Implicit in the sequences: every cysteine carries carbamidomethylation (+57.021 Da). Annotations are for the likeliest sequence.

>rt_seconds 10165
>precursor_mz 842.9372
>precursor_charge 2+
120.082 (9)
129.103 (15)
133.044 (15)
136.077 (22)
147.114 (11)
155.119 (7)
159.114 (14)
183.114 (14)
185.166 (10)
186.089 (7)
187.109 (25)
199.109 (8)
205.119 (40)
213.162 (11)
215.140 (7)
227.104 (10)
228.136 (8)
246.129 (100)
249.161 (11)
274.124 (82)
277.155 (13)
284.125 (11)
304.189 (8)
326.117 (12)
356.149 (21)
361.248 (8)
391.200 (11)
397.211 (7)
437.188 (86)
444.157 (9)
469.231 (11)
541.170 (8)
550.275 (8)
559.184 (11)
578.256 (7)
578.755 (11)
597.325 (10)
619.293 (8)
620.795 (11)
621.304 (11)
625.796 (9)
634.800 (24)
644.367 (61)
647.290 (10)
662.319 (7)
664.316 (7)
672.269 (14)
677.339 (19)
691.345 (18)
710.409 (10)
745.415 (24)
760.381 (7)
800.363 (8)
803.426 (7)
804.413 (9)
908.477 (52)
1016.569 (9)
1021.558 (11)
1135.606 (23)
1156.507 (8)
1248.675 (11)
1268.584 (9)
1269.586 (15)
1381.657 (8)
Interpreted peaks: 147.114 -> y1 +K, 361.248 -> y3 +LT, 644.367 -> y6 +PAD, 745.415 -> y7 +T, 908.477 -> y8 +Y, 1021.558 -> y9 +I, 1135.606 -> y10 +N, 274.124 -> b2 +CL, 437.188 -> b3 +Y, 550.275 -> b4 +L, 664.316 -> b5 +N, 129.103 -> y1-H2O, 647.290 -> b5-NH3, 760.381 -> b6-NH3, 133.044 -> a1, 246.129 -> a2, 199.109 -> internal TP, 215.140 -> internal LT, 228.136 -> internal LN, 249.161 -> internal LY-CO, 277.155 -> internal LY, 284.125 -> internal PAD, 391.200 -> internal YLN, 397.211 -> internal PADL, 136.077 -> imm Y
Candidate: CLYLNIYTPADLTK, 0.99
Precursor error: +3.4 ppm

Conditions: Organism of origin: Homo sapiens. Recorded for this sample: method: Q Exactive, LC-MS/MS. Fragmentation technique: HCD.